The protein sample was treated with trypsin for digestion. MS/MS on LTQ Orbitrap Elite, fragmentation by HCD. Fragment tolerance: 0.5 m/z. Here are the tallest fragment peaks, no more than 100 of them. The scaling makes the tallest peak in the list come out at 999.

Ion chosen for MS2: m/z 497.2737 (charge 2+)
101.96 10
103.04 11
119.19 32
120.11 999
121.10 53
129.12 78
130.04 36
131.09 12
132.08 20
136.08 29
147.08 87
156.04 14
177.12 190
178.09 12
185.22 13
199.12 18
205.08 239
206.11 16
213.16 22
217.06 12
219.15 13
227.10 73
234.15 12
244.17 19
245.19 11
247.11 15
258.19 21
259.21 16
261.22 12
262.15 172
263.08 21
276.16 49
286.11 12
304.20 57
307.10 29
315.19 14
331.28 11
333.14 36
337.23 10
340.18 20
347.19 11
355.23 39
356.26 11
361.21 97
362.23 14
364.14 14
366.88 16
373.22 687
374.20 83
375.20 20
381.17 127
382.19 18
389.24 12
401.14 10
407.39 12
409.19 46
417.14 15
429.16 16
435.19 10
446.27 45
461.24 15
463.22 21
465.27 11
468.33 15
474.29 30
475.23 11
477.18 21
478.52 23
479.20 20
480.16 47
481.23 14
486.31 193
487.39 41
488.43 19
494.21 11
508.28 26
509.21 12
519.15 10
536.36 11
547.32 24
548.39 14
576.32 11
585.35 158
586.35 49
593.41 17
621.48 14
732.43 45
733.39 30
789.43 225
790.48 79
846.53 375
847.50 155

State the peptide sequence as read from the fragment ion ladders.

The 2+ precursor ion, m/z 497.2737, has neutral mass 992.533 Da.

y fragments, read from the C-terminus, starting with one water and one proton (19.018):
y1 147.08: +128.06 = K/Q
y2 276.16: +129.08 = E
y3 373.22: +97.06 = P
y4 486.31: +113.09 = L/I
y5 585.35: +99.04 = V
y6 732.43: +147.08 = F
y7 789.43: +57.00 = G
y8 846.53: +57.10 = G
From the last y ion up to MH+: 147.01 = F

Start at 1.007 (a proton) and follow the b series from the N-terminus:
b2 205.08: +204.07 = a gap consistent with C + T, or F + G, or G + M(+15.99)
b3 262.15: +57.07 = G
b4 409.19: +147.04 = F
b5 508.28: +99.09 = V

The peptide that matches is FGGFVLPEK, with a calculated mass of 992.533 Da. The mass differences alone cannot distinguish L from I or K from Q.

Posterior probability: 99%
Peak annotations:
y1-H2O 129.12
y1 147.08
a2 177.12
b2 205.08
y2-H2O 258.19
b3 262.15
y2 276.16
y3-H2O 355.23
y3-H2O isotope 356.26
y3 373.22
y3 isotope 374.20
a4 381.17
b4 409.19
y4 486.31
y4 isotope 487.39
b5 508.28
b5 isotope 509.21
y5 585.35
y5 isotope 586.35
y6 732.43
y7 789.43
y7 isotope 790.48
y8 846.53